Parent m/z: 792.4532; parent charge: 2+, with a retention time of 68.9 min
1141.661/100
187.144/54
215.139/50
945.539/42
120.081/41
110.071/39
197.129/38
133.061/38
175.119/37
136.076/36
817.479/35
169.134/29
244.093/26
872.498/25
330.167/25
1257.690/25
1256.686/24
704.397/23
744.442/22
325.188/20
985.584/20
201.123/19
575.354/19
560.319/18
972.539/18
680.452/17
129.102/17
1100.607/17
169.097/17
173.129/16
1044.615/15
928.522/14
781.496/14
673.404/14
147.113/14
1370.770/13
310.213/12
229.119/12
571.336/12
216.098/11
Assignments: y10 1141.661, a2 187.144, b2 215.139, y8 945.539, b2-H2O 197.129, y1 175.119, y7 817.479, TLD internal 330.167, y11 isotope 1257.690, y11 1256.686, y6 704.397, PVQ internal 325.188, SL internal 201.123, y5 575.354, SL-CO internal 173.129, y9 1044.615, y8-NH3 928.522, b3-H2O 310.213, LD internal 229.119, y10++ 571.336
Interpretation: ITLDPVQLESSLLR - 0.99
Precursor error: -0.7 ppm
Matched intensity: 57%
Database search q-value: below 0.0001
Protein match: Actin cross-linking family 7 (MACF1, A0A5F9DUI0)

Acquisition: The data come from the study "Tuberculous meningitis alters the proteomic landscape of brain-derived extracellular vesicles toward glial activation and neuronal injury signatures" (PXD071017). Taxonomy: Oryctolagus cuniculus. Recorded for this sample: material: brain-derived extracellular vesicles. The peptides come from proteins digested with trypsin. Acquisition instrument: Orbitrap Exploris 240.